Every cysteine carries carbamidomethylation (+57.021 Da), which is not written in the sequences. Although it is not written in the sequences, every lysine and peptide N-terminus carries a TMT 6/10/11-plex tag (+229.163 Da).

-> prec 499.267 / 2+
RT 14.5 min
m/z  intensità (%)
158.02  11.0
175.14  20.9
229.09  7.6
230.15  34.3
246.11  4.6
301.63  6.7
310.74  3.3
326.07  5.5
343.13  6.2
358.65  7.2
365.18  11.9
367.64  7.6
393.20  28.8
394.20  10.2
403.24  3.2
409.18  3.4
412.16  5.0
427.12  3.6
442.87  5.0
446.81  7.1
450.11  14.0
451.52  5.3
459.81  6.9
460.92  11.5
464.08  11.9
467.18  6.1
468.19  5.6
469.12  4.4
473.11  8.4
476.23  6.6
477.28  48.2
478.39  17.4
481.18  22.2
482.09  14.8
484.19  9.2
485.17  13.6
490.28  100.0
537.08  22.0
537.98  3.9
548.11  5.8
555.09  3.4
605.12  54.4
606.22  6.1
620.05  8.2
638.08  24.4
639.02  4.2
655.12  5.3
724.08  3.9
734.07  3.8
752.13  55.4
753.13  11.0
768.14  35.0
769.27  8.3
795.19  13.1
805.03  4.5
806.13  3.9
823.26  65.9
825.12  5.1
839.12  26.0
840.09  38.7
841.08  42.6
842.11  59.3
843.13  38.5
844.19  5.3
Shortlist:
1. YGSTNAR: 0.99
Monoisotopic mass: 996.5191 Da
Share of listed intensity explained: 45%
Bond coverage: 6 of 6
Taxon: Mus musculus
Observed mass: 996.519 Da
What each peak is:
158.02: y1-NH3
175.14: y1
246.11: y2
365.18: a1
393.20: b1
394.20: b1 M+1
450.11: b2
460.92: y4
490.28: precursor-H2O^2
537.08: b3
537.98: b3 M+1
548.11: y5
605.12: y6
606.22: y6 M+1
620.05: b4-H2O
638.08: b4
639.02: b4 M+1
734.07: b5-H2O
752.13: b5
753.13: b5 M+1
823.26: b6

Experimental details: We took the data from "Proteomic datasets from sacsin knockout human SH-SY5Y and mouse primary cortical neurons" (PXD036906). Material from Mus musculus was analysed. The digestion used trypsin. The method of fragmentation was CID. Fragment masses are of low resolution, good to about 0.5 m/z.